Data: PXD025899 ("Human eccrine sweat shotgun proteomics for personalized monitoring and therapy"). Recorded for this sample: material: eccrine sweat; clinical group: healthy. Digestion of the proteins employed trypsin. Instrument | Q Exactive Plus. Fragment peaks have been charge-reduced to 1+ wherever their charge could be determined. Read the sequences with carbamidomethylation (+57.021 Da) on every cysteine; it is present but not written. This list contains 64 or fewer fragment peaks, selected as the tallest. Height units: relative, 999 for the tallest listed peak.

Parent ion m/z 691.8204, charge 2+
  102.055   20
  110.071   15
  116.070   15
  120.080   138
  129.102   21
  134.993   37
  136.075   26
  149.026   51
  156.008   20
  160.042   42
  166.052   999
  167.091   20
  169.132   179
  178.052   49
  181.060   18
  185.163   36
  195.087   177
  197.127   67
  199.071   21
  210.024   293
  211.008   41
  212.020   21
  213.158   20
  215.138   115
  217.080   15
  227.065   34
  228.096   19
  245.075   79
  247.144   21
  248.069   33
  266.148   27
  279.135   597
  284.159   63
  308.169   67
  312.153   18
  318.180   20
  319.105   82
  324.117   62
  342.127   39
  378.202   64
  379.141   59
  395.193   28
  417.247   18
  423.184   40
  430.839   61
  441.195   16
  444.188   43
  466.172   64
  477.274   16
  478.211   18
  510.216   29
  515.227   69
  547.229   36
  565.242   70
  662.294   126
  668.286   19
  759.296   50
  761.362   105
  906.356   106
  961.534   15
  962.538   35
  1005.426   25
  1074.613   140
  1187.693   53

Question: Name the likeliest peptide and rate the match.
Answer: EDPVSCAFVVLM(ox) (99%)

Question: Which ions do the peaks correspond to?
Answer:
m/z 102.055: a1
m/z 120.080: Imm-F
m/z 166.052: y1
m/z 169.132: PV-CO internal
m/z 185.163: VL-CO internal
m/z 197.127: PV internal
m/z 213.158: VL internal
m/z 215.138: y2-CH4SO
m/z 217.080: a2
m/z 227.065: b2-H2O
m/z 245.075: b2
m/z 247.144: FV internal
m/z 248.069: SC internal
m/z 266.148: PVS-H2O internal
m/z 279.135: y2
m/z 284.159: PVS internal
m/z 312.153: DPV internal
m/z 318.180: AFV internal
m/z 319.105: SCA internal
m/z 324.117: b3-H2O
m/z 342.127: b3
m/z 378.202: y3
m/z 379.141: CAF internal
m/z 417.247: AFVV internal
m/z 423.184: b4-H2O
m/z 441.195: b4
m/z 444.188: PVSC internal
m/z 466.172: SCAF internal
m/z 477.274: y4
m/z 478.211: CAFV internal
m/z 510.216: b5-H2O
m/z 515.227: PVSCA internal
m/z 662.294: PVSCAF internal
m/z 759.296: b7
m/z 906.356: b8
m/z 1005.426: b9